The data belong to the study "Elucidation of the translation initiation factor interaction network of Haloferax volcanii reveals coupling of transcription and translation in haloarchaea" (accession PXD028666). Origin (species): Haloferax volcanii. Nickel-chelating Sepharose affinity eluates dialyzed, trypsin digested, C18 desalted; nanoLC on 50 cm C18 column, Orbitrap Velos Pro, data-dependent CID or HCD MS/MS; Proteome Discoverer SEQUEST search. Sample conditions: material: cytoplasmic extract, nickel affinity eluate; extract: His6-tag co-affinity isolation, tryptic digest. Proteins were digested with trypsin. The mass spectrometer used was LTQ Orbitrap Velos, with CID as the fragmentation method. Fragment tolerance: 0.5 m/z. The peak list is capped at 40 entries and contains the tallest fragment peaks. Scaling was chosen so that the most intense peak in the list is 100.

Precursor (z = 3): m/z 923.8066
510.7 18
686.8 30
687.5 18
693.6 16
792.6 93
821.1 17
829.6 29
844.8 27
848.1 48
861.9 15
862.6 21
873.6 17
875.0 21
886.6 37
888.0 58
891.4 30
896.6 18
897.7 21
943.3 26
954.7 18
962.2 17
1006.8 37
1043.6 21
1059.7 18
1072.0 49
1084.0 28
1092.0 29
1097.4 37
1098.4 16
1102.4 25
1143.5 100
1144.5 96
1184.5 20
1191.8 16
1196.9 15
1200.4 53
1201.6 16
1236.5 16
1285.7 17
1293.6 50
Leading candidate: ALGEIGSEEATQPIANKLVTEN(+0.98)DNVR (40%); ALGEIGSEEATQPIANKLVTENDN(+0.98)VR (25%); ALGEIGSEEATQPIAN(+0.98)KLVTENDNVR (20%)
Neutral mass: 2768.398 Da
Fragment annotation for the leading candidate: y21^2+ = 1143.5, y14^2+ = 792.6, y22^2+ = 1200.4, y24^2+ = 1293.6, y19^2+ = 1072.0, y18^2+ = 1006.8, b9 = 886.6, y24^3+ = 862.6, y12^2+ = 687.5, y11-NH3 = 1285.7, b23^2+ = 1191.8